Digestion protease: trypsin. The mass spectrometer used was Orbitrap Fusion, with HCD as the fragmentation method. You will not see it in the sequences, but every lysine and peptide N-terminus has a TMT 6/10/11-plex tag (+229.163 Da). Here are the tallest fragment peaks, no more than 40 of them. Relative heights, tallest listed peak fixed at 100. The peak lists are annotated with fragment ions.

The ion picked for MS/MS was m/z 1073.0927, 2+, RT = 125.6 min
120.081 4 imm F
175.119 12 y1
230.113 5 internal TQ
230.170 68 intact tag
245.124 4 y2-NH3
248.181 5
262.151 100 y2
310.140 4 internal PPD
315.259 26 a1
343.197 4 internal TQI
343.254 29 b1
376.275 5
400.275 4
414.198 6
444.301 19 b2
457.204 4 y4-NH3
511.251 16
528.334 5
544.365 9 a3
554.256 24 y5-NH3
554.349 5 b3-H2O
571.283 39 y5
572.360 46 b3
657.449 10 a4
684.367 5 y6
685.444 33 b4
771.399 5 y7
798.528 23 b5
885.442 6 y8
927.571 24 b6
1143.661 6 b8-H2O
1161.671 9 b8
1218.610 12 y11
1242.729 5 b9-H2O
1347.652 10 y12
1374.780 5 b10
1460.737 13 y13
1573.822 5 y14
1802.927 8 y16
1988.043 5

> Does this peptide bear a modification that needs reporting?
Negative.

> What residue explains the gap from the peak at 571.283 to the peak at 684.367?
The gap amounts to 113.084; the matching residue is leucine or isoleucine (L/I) at residue mass 113.084.

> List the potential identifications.
ITQIIEFSVNSLPPDSR 0.99

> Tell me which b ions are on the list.
b1, b2, b3, b4, b5, b6, b8 and b10.

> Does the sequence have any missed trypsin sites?
The peptide contains none.

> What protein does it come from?
GEO08076p1 (Dmel\CG7781, Q9VLP2), residues 66 to 82.

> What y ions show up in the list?
y1, y2, y5, y6, y7, y8, y11, y12, y13, y14 and y16.